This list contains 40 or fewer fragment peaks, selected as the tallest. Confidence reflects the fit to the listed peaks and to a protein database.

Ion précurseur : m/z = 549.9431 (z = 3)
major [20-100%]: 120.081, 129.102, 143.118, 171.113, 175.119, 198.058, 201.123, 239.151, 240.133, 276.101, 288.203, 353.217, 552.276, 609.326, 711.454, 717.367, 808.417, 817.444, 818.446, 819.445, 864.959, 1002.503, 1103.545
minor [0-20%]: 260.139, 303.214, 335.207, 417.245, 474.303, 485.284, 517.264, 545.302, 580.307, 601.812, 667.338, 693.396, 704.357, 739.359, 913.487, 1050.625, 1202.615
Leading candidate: VASGMVTGLDHYIER (prob. 0.99)
Mods: none | Elemental formula: C71H114N20O23S | Precursor error: -0.7 ppm | Neutral mass: 1646.807 Da | Residues the ladder does not order: V1-A2, S3-G4, G8-D10, I13-E14
Assignments: {"143.118": "a(2)+", "171.113": "b(2)+", "175.119": "y(1)+", "240.133": "b(3)-H2O+", "276.101": "internal SGM", "417.245": "y(3)+", "552.276": "y(9)++", "580.307": "y(4)+", "601.812": "y(10)++", "667.338": "y(11)++", "717.367": "y(5)+", "739.359": "y(13)++", "1002.503": "y(8)+", "1103.545": "y(9)+", "1202.615": "y(10)+"}

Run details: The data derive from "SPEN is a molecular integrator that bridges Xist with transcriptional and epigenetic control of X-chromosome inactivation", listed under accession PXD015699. Sample source (organism): Mus musculus. Conditions of this sample: material: nuclear extract; extract: GFP-trap immunoprecipitate. Protein digestion was performed with trypsin. Mass spectrometer: Q Exactive HF-X. Fragmentation method: HCD.